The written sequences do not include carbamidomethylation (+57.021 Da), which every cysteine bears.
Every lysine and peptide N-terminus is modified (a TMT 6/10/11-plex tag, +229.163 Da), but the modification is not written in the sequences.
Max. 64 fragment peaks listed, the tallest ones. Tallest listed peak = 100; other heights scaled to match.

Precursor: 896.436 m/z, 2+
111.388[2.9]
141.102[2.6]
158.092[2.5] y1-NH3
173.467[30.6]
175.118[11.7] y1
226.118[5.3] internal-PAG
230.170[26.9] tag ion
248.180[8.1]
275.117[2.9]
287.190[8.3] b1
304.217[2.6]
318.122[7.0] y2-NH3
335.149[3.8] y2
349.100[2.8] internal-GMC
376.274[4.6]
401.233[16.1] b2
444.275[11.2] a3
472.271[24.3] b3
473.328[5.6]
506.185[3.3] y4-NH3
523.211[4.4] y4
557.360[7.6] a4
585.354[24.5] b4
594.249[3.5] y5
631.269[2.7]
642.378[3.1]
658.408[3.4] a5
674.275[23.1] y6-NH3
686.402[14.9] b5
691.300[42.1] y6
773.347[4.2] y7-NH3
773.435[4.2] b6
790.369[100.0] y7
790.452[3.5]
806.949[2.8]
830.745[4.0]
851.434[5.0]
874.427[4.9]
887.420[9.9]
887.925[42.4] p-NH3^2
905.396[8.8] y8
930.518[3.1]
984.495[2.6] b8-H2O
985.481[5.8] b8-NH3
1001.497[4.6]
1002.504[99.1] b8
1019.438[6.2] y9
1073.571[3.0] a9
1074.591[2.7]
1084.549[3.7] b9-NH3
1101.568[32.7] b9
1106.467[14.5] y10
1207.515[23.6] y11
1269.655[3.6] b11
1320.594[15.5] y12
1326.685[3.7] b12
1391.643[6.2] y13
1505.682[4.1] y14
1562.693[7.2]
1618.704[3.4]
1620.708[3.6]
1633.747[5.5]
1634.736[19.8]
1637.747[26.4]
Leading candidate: GNALTSNDVPAGMCR, almost certain
PTMs: only the fixed ones
Elemental formula: C69[13C]4H123N22[15N]O25S2
Monoisotopic mass: 1790.8606 Da
Share of listed intensity explained: 79%
Bonds covered: 14 of 14
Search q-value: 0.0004
From protein: Ubiquitin-like modifier-activating enzyme ATG7 (CTHT_0052280, G0SDM2)
Taxon: Chaetomium thermophilum
Measured neutral mass: 1790.857 Da
Residues the ladder does not order: none

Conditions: Taxon: Thermochaetoides thermophila. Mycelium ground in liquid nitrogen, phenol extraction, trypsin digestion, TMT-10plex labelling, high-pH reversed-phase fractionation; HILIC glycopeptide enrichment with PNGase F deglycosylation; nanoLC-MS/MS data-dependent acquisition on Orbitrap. Digestion enzyme: trypsin. How were the spectra acquired? On Q Exactive Plus, using HCD.